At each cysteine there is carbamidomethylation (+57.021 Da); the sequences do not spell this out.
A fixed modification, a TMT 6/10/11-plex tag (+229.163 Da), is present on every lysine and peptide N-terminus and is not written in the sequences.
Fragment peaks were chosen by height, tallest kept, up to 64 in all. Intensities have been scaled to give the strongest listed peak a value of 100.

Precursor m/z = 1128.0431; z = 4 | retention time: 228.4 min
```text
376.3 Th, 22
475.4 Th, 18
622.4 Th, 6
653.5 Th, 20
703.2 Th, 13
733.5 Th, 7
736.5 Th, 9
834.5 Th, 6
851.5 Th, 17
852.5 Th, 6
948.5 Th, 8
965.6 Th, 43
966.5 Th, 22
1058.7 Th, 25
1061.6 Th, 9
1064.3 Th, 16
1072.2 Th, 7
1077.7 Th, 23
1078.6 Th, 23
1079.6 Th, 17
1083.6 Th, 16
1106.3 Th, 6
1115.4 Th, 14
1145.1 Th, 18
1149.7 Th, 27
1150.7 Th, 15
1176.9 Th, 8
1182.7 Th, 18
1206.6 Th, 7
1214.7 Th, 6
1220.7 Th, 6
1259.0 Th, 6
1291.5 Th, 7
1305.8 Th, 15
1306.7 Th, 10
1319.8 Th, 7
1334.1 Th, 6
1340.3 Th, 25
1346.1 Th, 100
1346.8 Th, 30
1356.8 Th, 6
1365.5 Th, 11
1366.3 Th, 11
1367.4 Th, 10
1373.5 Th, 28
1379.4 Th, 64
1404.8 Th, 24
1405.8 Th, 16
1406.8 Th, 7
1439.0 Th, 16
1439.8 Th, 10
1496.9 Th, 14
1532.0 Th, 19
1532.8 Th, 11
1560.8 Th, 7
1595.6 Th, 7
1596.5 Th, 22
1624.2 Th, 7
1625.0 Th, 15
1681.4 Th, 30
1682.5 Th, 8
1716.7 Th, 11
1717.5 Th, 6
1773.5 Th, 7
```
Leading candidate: GILGYTEDQVVSCDFN[+0.9840]SNSHSSTFDAGAGIALNDNFVK (low); alternatively GILGYTEDQVVSCDFNSN[+0.9840]SHSSTFDAGAGIALNDNFVK (very low)
Neutral mass: 4508.143 Da
Peak annotations (best match):
y1: 376.3
y2: 475.4
y3: 622.4
y4: 736.5
y5: 851.5
y6: 965.6
y7: 1078.6
y8: 1149.7
y10: 1319.8
b5: 733.5
b9: 1206.6
b10++: 653.5
b11: 1404.8
b17++: 1058.7
b23++: 1365.5
b24++: 1439.0
b26++: 1532.0
b28++: 1595.6
b29++: 1624.2
y6-NH3: 948.5
y7-NH3 or b8-NH3: 1061.6
b10 or b22-H2O++: 1305.8
y30++ or b31++: 1716.7
y5 M+1: 852.5
y6 M+1: 966.5
y7 M+1: 1079.6
y8 M+1: 1150.7
b11 M+1: 1405.8

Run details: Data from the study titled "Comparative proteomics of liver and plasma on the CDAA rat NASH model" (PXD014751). The sample was obtained from Rattus norvegicus. Experimental condition: strain: Han Wistar (RjHan:WI); time: 12 weeks on diet; diet: CDAA and CSAA animals mixed in one TMT plex. The protein sample was treated with trypsin for digestion. Spectra were acquired by CID fragmentation; the instrument was Orbitrap Fusion Lumos. Fragment tolerance: 0.5 m/z.